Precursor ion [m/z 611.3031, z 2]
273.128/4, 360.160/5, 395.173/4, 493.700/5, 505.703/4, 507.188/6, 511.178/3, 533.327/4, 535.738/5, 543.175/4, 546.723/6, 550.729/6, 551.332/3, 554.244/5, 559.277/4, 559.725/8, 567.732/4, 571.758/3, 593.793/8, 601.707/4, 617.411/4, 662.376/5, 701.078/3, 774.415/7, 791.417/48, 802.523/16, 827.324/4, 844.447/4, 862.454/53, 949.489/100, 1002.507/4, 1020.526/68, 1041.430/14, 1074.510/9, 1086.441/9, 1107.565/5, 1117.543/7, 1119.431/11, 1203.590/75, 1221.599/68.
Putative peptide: NSASAEESSVIK
Est. probability: 99%
Mods: none | Monoisotopic mass: 1220.5885 Da | Precursor error: +2.6 ppm | Share of listed intensity explained: 59% | Bonds covered: 7 of 11 | Stretches of unproven order: S8-K12
What each peak is:
  533.327 y_5+
  662.376 y_6+
  791.417 y_7+
  844.447 y_8-H2O+
  862.454 y_8+
  949.489 y_9+
  1002.507 y_10-H2O+
  1020.526 y_10+
  1107.565 y_11+
  1221.599 p+

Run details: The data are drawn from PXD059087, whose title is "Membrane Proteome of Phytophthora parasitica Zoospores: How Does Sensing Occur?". The sample material stems from Phytophthora nicotianae. Flagella and cell bodies separated, membrane proteins enriched (Mem-PER kit), SDS-PAGE gel bands trypsin-digested, C18 desalted; nanoElute C18 Aurora column, timsTOF Pro, positive DDA-PASEF, PEAKS label-free quantification. Sample details: material: zoospore flagella membrane fraction; time: zoospore stage; medium: V8 liquid medium, then 2% water agar for 7 days, zoospores released in water; extract: membrane-enriched (Mem-PER), SDS-PAGE gel band in-gel tryptic digest. The enzyme used for digestion was trypsin. Instrument: timsTOF Pro.